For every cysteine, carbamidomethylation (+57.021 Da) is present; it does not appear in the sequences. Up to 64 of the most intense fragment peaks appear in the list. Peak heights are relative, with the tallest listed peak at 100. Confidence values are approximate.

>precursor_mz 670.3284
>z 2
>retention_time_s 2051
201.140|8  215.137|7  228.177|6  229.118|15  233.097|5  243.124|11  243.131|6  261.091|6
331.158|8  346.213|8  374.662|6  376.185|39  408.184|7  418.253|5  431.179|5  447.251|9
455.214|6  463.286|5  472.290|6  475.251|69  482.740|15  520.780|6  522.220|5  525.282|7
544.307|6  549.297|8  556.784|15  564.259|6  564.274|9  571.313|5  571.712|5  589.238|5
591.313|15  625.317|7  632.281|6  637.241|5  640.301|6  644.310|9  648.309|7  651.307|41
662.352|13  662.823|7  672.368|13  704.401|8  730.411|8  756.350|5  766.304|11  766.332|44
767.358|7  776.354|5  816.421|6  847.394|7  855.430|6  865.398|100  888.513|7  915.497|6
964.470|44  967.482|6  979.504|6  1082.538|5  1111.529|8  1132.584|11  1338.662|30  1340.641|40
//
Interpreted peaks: b2 229.118, int. FVV 346.213, y8-H2O 2+ 374.662, b3 376.185, b4 475.251, y10 2+ 482.740, y6 564.274, y7 651.307, y8 766.332, y9-H2O 847.394, y9 865.398, y10 964.470, y11 1111.529
Shortlist: {"DLFVVDSGSGSTR": "secure, 99%"}
Modified residues: none; Protein: Metal-dependent hydrolase (CCNA_01234, A0A0H3C616); Residues: 82-94; Species: Caulobacter vibrioides; Order taken from the database: D1-L2, G8-R13

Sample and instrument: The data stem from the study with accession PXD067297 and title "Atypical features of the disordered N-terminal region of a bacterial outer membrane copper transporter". Source organism: Caulobacter vibrioides NA1000. Sample details: strain: NA1000; medium: PYE. The digesting enzyme was trypsin. Spectra from timsTOF Pro.